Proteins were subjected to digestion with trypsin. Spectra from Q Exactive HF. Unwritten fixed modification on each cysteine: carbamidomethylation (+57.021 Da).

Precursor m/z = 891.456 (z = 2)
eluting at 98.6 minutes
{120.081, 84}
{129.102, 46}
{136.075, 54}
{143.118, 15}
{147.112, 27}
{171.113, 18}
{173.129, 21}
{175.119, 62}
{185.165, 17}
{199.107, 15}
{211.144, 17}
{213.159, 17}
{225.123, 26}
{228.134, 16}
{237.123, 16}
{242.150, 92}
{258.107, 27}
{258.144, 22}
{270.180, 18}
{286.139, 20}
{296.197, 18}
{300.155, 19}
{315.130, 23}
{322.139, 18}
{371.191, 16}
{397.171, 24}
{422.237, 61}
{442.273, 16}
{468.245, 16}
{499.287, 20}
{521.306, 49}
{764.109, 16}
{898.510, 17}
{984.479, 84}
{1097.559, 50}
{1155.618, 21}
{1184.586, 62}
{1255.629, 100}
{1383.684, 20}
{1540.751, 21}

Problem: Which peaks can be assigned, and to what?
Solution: 147.112 is y1, 422.237 is y3, 521.306 is y4, 984.479 is y9, 1097.559 is y10, 1184.586 is y11, 1255.629 is y12, 1540.751 is y15, 242.150 is b2, 371.191 is b3, 129.102 is y1-H2O, 258.144 is y2-NH3, 225.123 is b2-NH3, 143.118 is int VA-CO, 171.113 is int VA, 228.134 is int GVA, 258.107 is int QE, 286.139 is int EGV, 315.130 is int QEG, 120.081 is Imm-F, 136.075 is Imm-Y

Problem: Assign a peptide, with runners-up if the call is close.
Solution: IQEGVASLGGYADVFQK (confident)

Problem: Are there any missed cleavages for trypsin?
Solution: No.

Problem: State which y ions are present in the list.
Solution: y1, y3, y4, y9, y10, y11, y12 and y15.